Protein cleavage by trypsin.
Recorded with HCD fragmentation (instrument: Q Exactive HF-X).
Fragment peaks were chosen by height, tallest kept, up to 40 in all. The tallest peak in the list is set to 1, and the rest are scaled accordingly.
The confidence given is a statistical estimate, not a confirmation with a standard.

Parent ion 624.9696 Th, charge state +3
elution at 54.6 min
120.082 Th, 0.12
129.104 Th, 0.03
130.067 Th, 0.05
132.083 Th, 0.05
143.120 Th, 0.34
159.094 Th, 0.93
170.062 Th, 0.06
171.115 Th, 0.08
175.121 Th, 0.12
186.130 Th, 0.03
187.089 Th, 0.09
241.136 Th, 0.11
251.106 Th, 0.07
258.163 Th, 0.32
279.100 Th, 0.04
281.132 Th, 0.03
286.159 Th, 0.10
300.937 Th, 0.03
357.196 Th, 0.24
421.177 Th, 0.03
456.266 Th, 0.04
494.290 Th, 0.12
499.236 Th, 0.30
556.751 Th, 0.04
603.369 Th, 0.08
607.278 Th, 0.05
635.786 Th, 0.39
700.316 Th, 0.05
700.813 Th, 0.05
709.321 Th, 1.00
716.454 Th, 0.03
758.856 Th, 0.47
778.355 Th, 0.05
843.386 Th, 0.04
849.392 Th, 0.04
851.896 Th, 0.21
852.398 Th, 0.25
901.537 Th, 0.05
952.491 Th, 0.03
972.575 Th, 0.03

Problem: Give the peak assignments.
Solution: 175.121 (y1 +R), 494.290 (y3 +YR), 499.236 (y8^2+), 556.751 (y9^2+ +D), 607.278 (y10^2+ +T), 635.786 (y11^2+ +G), 709.321 (y12^2+ +F), 758.856 (y13^2+ +V), 851.896 (y14^2+ +W), 171.115 (b2 +GI), 357.196 (b3 +W), 456.266 (b4 +V), 778.355 (y6-17), 849.392 (y7-17), 700.316 (y12-18^2+), 700.813 (y12-17^2+), 843.386 (y14-17^2+), 143.120 (a2), 251.106 (DY-28 internal), 258.163 (WV-28 internal), 279.100 (DY internal), 286.159 (WV internal), 421.177 (FGTD internal), 120.082 (imm(F)), 159.094 (imm(W)), 852.398 (y14^2+ isotope)

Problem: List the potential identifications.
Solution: GIWVFGTDMAGEDYRR
Confidence in the match: almost certain
Lower-ranked matches: none

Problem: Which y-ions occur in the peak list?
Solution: y1, y3, y8, y9, y10, y11, y12, y13 and y14.

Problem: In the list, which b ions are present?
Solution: b2, b3 and b4.

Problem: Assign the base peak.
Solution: Assignment for m/z 709.321: y12^2+, i.e. the last 12 residues (FGTDMAGEDYRR), charge 2+.

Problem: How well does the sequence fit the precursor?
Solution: The computed m/z is 624.9614; the error is therefore +13.1 ppm.